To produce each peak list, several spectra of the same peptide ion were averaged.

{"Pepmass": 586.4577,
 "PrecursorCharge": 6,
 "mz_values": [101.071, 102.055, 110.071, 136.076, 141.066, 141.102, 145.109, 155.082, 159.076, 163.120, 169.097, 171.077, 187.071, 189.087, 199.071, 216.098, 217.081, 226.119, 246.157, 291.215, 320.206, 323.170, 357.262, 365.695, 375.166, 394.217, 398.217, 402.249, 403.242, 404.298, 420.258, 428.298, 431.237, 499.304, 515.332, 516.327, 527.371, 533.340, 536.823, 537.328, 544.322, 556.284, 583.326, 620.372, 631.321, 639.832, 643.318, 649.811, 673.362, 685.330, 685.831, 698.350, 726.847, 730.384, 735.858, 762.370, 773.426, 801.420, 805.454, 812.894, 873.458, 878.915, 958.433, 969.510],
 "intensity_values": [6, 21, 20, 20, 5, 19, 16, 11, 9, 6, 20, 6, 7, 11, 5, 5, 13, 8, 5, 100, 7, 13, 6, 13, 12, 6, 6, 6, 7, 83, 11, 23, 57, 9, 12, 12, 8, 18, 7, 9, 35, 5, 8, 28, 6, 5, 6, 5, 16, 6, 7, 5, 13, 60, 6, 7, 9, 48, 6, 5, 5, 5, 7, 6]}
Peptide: [iTRAQ4plex]-ASQLEGAPAPGPAAS[Phospho]PQTLDHSGATATGGASELK[iTRAQ4plex]
Confidence in the match: 0.55
Alternative assignments: [iTRAQ4plex]-ASQLEGAPAPGPAASPQTLDHS[Phospho]GATATGGASELK[iTRAQ4plex] (0.10); [iTRAQ4plex]-ASQLEGAPAPGPAASPQTLDHSGATAT[Phospho]GGASELK[iTRAQ4plex] (0.10); [iTRAQ4plex]-ASQLEGAPAPGPAASPQTLDHSGAT[Phospho]ATGGASELK[iTRAQ4plex] (0.05)
Source protein: Hepatocyte nuclear factor 3-alpha (Foxa1, P35582)
Fragment assignments (first sequence):
* 291.22 = y1
* 404.30 = y2
* 533.34 = y3
* 620.37 = y4
* 805.45 = y7
* 431.24 = b3
* 544.32 = b4
* 673.36 = b5
* 730.38 = b6
* 801.42 = b7
* 969.51 = b9
* 515.33 = y3-H2O
* 516.33 = a4
* 773.43 = a7
* 141.07 = internal TG-H2O
* 141.10 = internal AP-CO
* 155.08 = internal PG
* 159.08 = internal TG
* 169.10 = internal AP
* 187.07 = internal EG
* 189.09 = internal SE-CO
* 199.07 = internal SE-H2O
* 216.10 = internal SQ
* 217.08 = internal SE
* 226.12 = internal PQ
* 323.17 = internal PAPG
* 101.07 = Q immonium
* 102.06 = E immonium
* 110.07 = H immonium
* 145.11 = whole tag

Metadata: Sample origin: Mus musculus. The method of fragmentation was HCD.